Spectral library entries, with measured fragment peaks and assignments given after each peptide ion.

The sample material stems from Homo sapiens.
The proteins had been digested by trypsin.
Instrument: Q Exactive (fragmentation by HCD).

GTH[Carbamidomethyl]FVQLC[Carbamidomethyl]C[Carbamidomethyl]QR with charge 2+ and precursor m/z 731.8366
101.07 6 Q immonium
110.07 6 H immonium
112.09 8 R-NH3 immonium
129.10 22
130.09 13
133.04 11 C(cam) immonium
147.11 18
158.09 9 y1-NH3
167.09 24
175.12 42 y1
178.06 7
183.15 5
240.13 8
258.14 24
268.14 6
276.16 16
286.15 9 y2-NH3
303.18 10 y2
335.15 24 b3-H2O
353.16 93 b3
429.16 6
446.18 8 y3-NH3
463.21 22 y3
472.23 43 a4
490.29 9
500.22 58 b4
507.29 8
571.30 47 a5
579.82 5
599.29 56 b5
606.22 8 y4-NH3
608.32 9
616.32 7
616.83 19
617.33 100
623.24 51 y4
644.30 5
652.80 63 y9++
658.33 7
667.34 6
686.33 13
692.31 7
699.36 8 a6
703.33 22 y10++
709.33 6
709.82 11
714.33 6
714.81 6
722.38 16
722.83 22 precursor-H2O++
723.33 56 precursor-NH3++
727.35 51 b6
736.32 53 y5
812.44 7 a7
840.44 31 b7
846.36 8
847.35 11 y6-NH3
864.38 78 y6
909.46 6
963.45 49 y7
972.48 11
1000.47 13 b8
1110.52 34 y8
1288.57 5
Confidence: fairly confident